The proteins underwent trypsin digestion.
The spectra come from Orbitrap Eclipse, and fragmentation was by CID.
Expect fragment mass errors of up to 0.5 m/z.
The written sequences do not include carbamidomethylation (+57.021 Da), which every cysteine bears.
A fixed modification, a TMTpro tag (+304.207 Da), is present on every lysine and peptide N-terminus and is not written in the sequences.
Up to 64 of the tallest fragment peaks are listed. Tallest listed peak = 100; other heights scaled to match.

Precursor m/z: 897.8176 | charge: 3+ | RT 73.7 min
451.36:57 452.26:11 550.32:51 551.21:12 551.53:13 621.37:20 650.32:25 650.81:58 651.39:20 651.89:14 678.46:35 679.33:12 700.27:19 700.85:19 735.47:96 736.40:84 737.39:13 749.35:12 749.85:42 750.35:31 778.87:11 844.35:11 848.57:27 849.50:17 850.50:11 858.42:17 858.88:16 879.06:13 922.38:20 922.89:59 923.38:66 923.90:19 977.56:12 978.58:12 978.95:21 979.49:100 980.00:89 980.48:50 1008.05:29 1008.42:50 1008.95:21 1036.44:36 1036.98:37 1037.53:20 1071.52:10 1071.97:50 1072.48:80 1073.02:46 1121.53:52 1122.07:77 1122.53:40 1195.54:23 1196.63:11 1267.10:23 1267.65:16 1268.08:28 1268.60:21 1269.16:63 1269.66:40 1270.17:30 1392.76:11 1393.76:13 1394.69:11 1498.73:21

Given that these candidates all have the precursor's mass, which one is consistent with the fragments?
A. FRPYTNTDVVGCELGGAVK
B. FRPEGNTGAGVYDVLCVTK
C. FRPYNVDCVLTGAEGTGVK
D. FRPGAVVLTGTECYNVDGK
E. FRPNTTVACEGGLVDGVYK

A: FRPYTNTDVVGCELGGAVK. Number of matched b and y ions: 17 for A, 6 for B, 7 for C, 4 for D and 3 for E.

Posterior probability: 99%
Peak assignments:
  979.49 b14++
  735.47 y5
  922.89 b13++
  650.81 b8++
  451.36 y1
  1121.53 b18++
  550.32 y2
  1071.97 b17++
  749.85 b10++
  1036.44 b16++
  678.46 y4
  848.57 y6
  621.37 y3
  700.27 b9++
  849.50 y6 M+1
  858.42 b12++
  679.33 y4 M+1
  551.21 y2 M+1
  977.56 y7
  1392.76 y11